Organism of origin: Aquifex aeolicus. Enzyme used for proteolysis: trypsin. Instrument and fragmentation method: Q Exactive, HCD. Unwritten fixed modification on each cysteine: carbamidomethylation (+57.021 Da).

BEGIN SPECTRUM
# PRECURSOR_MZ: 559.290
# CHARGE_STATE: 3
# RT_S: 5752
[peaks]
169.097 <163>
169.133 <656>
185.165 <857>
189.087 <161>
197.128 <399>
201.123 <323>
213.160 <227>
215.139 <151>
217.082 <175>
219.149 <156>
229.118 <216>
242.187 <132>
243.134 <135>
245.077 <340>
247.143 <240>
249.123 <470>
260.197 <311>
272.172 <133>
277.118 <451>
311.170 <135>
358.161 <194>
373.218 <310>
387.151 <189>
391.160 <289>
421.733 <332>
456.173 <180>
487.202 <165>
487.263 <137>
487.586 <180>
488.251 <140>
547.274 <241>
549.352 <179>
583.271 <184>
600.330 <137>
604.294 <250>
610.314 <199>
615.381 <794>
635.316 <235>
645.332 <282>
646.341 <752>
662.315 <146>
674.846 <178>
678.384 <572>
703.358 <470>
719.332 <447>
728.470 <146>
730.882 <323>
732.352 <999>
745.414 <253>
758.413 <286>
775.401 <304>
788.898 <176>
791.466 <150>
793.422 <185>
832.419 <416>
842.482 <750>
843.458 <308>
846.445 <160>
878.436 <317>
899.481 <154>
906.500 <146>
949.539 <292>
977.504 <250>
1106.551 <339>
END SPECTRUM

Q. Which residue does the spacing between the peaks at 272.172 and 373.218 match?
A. The spacing of 101.046 matches threonine (T), whose residue mass is 101.048.

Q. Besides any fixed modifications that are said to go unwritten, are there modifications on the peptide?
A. Negative.

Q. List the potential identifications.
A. VIDEIEVDKFDTPR (confident)

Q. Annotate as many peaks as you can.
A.
* 185.165 = a2
* 213.160 = b2
* 272.172 = y2
* 358.161 = int. IDE
* 373.218 = y3
* 487.202 = int. DEIE
* 488.251 = y4
* 610.314 = y10²⁺
* 635.316 = y5
* 674.846 = y11²⁺
* 732.352 = y12²⁺
* 788.898 = y13²⁺
* 878.436 = y7
* 977.504 = y8
* 1106.551 = y9
Likely also present: VNPENDVIEDVRFK [z=3] - b3 311.170, y4 549.352, y6 793.422, y7 906.500